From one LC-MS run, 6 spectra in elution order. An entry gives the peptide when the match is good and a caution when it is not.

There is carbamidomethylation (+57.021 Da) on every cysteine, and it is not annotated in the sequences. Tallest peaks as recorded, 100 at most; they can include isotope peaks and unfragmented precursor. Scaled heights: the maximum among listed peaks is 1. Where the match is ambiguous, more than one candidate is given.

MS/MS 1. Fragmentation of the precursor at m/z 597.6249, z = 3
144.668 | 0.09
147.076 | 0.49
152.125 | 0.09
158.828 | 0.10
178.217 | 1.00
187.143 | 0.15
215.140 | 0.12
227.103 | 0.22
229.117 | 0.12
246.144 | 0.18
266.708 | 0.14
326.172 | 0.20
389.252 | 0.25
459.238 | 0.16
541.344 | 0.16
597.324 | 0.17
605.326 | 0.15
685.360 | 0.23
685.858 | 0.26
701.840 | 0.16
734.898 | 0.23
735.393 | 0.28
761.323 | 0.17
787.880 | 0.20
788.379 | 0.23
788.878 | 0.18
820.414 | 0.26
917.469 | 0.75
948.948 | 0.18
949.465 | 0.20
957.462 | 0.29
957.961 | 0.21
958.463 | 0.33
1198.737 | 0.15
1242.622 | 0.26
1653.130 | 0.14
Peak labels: 389.25 y2; 605.33 y4; 820.41 y6; 917.47 y7; 459.24 y7++; 1242.62 y10; 701.84 y11++; 215.14 b2; 761.32 b7; 187.14 a2; 326.17 int. PDL
Best candidate: LTSSCPDLPSQTDK[+114.0429]K (moderate, 80%); or LTSSCPDLPSQTDKK[+114.0429] (very weak, 20%)
Localization is not certain.

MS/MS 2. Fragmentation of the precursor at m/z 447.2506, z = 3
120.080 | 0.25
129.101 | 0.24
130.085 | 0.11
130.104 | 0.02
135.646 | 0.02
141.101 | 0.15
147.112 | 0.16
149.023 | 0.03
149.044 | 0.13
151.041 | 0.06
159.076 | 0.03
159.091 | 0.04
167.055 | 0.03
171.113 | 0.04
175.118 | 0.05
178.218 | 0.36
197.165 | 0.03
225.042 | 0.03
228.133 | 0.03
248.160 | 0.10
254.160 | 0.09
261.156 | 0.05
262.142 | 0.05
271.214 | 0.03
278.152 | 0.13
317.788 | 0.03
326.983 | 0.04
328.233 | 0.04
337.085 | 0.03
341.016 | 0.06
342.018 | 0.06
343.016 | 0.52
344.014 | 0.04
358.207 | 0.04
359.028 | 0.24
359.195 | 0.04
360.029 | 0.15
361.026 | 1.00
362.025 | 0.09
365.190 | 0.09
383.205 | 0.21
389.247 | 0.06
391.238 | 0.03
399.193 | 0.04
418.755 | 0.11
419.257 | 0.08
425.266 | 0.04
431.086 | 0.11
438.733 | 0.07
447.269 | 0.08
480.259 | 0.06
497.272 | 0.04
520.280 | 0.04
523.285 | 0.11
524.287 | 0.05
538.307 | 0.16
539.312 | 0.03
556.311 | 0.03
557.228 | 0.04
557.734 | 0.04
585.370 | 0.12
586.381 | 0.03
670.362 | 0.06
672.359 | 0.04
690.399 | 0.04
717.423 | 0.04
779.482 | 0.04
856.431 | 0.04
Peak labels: 147.11 y1; 248.16 y2; 523.29 y4; 262.14 y4++; 670.36 y5; 856.43 y7; 129.10 y1-H2O; 130.09 y1-NH3; 358.21 y3-H2O; 359.20 y3-NH3; 120.08 F immonium; 130.10 y1-H2O M+1; 524.29 y4 M+1
Best candidate: K[+114.0429]KLGEFFQTK (moderate, 80%); or KK[+114.0429]LGEFFQTK (very weak, 15%)
Localization is not certain.

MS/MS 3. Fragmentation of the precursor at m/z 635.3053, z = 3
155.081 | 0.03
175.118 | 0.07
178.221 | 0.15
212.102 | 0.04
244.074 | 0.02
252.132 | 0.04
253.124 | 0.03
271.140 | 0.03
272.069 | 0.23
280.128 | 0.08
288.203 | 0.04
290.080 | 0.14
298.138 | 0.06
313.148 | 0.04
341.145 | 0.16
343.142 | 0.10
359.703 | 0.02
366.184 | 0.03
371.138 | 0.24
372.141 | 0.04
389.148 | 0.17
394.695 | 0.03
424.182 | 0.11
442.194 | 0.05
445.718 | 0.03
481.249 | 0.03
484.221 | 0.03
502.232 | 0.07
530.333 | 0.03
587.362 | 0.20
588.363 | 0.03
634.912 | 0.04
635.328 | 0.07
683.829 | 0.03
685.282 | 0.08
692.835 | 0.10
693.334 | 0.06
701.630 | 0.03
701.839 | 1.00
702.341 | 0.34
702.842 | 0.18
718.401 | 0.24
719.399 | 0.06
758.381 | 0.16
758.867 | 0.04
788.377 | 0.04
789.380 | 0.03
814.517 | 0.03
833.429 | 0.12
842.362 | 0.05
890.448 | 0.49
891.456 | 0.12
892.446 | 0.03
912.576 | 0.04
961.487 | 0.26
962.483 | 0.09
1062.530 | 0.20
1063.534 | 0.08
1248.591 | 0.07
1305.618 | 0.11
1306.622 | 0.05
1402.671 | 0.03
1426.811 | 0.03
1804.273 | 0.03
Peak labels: 175.12 y1; 288.20 y2; 587.36 y4; 718.40 y5; 359.70 y5++; 833.43 y6; 890.45 y7; 961.49 y8; 481.25 y8++; 1062.53 y9; 1248.59 y11; 1305.62 y12; 1402.67 y13; 701.84 y13++; 758.38 y14++; 290.08 b2; 389.15 b3; 502.23 b4; 842.36 b8; 692.84 y13-H2O++; 272.07 b2-H2O; 371.14 b3-H2O; 484.22 b4-H2O; 155.08 int. PG; 212.10 int. PGG; 341.15 int. PGGE; 442.19 int. PGGET; 372.14 b3-H2O M+1; 588.36 y4 M+1; 693.33 y13-H2O++ M+1; 702.34 y13++ M+1; 702.84 y13++ M+2; 719.40 y5 M+1; 891.46 y7 M+1; 962.48 y8 M+1; 1063.53 y9 M+1; 1306.62 y12 M+1
Best candidate: ECVLPGGETAGDMGK[+114.0429]LR (very strong, 99%)

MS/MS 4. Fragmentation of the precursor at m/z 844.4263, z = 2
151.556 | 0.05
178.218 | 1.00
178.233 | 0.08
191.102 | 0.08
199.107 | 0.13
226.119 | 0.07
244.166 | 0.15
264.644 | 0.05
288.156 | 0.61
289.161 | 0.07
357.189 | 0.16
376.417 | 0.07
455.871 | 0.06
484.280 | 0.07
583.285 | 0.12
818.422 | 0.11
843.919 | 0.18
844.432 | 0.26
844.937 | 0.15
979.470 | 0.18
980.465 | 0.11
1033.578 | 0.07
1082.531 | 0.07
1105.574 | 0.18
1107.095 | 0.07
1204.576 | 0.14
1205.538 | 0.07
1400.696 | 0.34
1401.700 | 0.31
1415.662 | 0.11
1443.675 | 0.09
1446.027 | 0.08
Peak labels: 191.10 y2; 288.16 y3; 484.28 y5; 1105.57 y11; 357.19 b3; 583.29 b5; 979.47 b9; 1204.58 b11; 1400.70 b13; 844.43 precursor++; 199.11 int. PT; 226.12 int. PQ; 289.16 y3 M+1; 844.94 precursor++ M+1; 980.47 b9 M+1; 1401.70 b13 M+1
Best candidate: GGK[+114.0429]PEPPAMPQPVPTA (strong, 90%)

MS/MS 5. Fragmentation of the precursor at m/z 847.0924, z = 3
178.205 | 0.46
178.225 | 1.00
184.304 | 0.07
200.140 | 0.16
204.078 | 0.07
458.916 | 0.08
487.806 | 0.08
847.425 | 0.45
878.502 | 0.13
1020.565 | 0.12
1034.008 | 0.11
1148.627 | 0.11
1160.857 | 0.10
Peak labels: 878.50 y7; 1020.57 y9; 1148.63 y10; 200.14 a2
Best candidate: NINADEAAAMGAVYQAAALSK[+114.0429]AFK (weak, 50%); or NINADEAAAMGAVYQAAALSKAFK[+114.0429] (very weak, 10%)
Localization is not certain.

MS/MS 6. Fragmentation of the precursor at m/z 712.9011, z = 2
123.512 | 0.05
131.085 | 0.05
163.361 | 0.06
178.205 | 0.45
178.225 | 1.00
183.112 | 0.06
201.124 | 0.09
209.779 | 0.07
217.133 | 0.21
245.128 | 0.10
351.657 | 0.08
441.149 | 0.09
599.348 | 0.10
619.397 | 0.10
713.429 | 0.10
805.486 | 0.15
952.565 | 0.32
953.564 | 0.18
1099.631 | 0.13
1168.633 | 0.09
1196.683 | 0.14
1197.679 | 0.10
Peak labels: 619.40 y5; 805.49 y7; 952.57 y8; 1099.63 y9; 1196.68 y10; 201.12 a2; 953.56 y8 M+1; 1197.68 y10 M+1
Best candidate: EVPFFSVLLFAR (strong, 90%)

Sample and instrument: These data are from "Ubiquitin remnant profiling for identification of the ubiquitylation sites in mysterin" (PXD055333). The analysed material came from Homo sapiens. The proteins were cleaved with trypsin. These are HCD spectra acquired on Orbitrap Fusion Lumos.